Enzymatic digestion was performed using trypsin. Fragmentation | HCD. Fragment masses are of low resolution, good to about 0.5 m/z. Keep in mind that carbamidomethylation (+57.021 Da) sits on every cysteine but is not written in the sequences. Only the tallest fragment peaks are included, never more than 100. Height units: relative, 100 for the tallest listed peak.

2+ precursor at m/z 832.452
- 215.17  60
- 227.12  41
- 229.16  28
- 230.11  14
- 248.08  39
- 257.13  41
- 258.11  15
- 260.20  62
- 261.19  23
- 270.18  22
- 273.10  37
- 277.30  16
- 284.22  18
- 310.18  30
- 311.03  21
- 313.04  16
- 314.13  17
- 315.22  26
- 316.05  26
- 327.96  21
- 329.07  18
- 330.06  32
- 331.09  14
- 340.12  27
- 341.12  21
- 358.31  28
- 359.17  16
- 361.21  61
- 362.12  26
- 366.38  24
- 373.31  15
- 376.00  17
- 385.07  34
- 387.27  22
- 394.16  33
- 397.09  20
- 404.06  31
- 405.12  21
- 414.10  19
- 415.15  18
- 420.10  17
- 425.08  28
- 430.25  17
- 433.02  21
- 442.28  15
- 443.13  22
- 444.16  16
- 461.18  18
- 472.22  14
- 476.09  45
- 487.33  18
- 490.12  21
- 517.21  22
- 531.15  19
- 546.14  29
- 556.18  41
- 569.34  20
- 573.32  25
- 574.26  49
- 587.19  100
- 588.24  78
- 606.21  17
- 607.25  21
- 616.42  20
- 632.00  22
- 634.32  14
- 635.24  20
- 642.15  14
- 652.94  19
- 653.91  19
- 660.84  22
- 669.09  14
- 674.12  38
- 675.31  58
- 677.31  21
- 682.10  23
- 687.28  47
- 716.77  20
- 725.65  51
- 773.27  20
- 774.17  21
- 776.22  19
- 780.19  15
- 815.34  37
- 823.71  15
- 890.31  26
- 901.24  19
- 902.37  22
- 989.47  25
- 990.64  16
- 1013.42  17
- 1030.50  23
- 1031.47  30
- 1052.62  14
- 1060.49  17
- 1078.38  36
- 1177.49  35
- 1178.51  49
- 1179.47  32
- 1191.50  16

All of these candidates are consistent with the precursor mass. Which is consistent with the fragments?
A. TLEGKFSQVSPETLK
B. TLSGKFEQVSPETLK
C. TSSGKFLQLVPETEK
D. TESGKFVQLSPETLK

B, sequence TLSGKFEQVSPETLK. Number of matched b and y ions: 14 for A, 19 for B, 6 for C and 8 for D.

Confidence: very strong
Ion assignments: y5 = 587.19; y2 = 260.20; y3 = 361.21; b2 = 215.17; y13++ = 725.65; y6 = 674.12; y10 = 1177.49; y9 = 1030.50; y7++ = 387.27; y4 = 490.12; y7 = 773.27; b6-H2O = 616.42; y8 = 901.24; b3-H2O = 284.22; b5 = 487.33; a6 = 606.21; b10-NH3 = 1060.49; prec-H2O++ = 823.71; b6 = 634.32; y4-H2O = 472.22